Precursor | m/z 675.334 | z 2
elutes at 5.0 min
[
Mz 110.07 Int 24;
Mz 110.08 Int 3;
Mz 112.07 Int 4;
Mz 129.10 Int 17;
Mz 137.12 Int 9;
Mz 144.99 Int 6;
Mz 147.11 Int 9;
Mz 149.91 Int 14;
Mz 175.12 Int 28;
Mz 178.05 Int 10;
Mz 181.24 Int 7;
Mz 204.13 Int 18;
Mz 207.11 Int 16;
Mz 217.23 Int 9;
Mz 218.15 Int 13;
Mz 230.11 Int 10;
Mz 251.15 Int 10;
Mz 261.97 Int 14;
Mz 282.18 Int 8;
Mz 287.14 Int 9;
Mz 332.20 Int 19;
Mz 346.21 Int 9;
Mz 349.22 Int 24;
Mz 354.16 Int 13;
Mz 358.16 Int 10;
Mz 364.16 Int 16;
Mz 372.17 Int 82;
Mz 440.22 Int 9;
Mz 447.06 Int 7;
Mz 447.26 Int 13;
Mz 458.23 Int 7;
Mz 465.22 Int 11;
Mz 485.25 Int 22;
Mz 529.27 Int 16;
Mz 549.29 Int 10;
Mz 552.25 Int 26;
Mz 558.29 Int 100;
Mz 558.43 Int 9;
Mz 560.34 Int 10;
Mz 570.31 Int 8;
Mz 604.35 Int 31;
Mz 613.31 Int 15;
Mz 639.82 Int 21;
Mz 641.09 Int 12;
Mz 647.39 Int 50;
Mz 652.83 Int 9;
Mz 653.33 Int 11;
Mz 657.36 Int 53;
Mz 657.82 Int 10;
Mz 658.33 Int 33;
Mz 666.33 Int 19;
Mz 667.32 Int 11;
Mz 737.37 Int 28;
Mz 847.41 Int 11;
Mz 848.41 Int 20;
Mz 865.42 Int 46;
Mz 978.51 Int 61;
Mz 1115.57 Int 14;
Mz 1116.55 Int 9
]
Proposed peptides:
#1 AYHLQK[+57.0215]STC[+57.0215]GK | 0.90
Modifications: carbamidomethylation on K6 and carbamidomethylation on C9
Molecular formula: C57H92N18O18S
Theoretical neutral mass: 1348.6558 Da
Protein match: Large ribosomal subunit protein eL37 (RPL37, P61927)
Protein positions: 26-36
Protein's organism: Homo sapiens
Order taken from the database: none
Annotation: {"147.11": "y1", "204.13": "y2", "364.16": "y3", "465.22": "y4", "552.25": "y5", "737.37": "y6", "865.42": "y7", "978.51": "y8", "1115.57": "y9", "558.29": "y9^2", "639.82": "y10^2", "372.17": "b3", "485.25": "b4", "613.31": "b5", "129.10": "y1-H2O", "847.41": "y7-H2O", "848.41": "y7-NH3", "549.29": "y9-H2O^2", "354.16": "b3-H2O", "207.11": "a2", "666.33": "parent-H2O^2", "251.15": "internal HL", "110.07": "H immonium"}

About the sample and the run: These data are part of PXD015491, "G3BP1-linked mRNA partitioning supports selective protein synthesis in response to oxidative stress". Source species: Homo sapiens. Sample conditions: strain: PC-3; material: cells; extract: streptavidin pull-down of APEX-biotinylated proteins; silac mix: light empty-vector APEX control and heavy APEX-G3BP1. The protease here was trypsin. Instrument: Orbitrap Fusion Lumos; fragmentation: HCD.